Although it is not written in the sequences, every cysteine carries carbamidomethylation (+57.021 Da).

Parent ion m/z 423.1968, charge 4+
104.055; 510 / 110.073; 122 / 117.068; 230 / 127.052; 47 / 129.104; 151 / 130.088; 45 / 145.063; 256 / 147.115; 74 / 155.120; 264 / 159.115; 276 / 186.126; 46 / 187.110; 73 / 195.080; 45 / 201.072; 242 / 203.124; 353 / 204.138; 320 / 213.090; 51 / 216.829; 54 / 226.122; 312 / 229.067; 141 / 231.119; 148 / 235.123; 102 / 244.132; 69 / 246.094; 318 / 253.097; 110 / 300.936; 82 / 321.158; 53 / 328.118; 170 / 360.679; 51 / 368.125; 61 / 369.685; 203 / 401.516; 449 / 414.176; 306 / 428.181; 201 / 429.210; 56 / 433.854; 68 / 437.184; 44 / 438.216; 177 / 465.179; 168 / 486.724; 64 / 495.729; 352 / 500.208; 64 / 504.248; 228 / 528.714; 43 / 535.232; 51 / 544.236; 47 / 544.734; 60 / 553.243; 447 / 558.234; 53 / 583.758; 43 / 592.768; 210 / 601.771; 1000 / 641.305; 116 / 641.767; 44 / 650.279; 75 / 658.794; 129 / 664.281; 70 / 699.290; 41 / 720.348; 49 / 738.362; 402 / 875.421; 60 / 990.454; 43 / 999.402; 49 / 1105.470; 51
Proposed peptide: GSVMNPNDHPHGGGEGK
Probability: 99%
PTMs: none; Calculated mass: 1688.7325 Da; Error: +15.1 ppm; Backbone bonds with an ion: 9 of 16; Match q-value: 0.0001
Peak identities: 147.115 -> y1 | 204.138 -> y2 | 504.248 -> y6 | 641.305 -> y7 | 321.158 -> y7++ | 738.362 -> y8 | 369.685 -> y8++ | 875.421 -> y9 | 438.216 -> y9++ | 990.454 -> y10 | 495.729 -> y10++ | 145.063 -> b2 | 244.132 -> b3 | 129.104 -> y1-H2O | 130.088 -> y1-NH3 | 186.126 -> y2-H2O | 187.110 -> y2-NH3 | 429.210 -> y5-H2O | 720.348 -> y8-H2O | 360.679 -> y8-H2O++ | 486.724 -> y10-H2O++ | 544.236 -> y11-NH3++ | 592.768 -> y12-NH3++ | 127.052 -> b2-H2O | 226.122 -> b3-H2O | 117.068 -> a2 | 203.124 -> int(VM-CO) | 231.119 -> int(VM) | 235.123 -> int(HP) | 246.094 -> int(MN) | 253.097 -> int(DH) | 535.232 -> int(PHGGGE) | 104.055 -> imm. M | 110.073 -> imm. H | 544.734 -> y11-NH3++ 13C

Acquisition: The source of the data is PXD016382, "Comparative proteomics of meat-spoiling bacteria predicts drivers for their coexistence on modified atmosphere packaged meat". The protease used was trypsin. The instrument was Q Exactive HF-X, and the fragmentation method was HCD.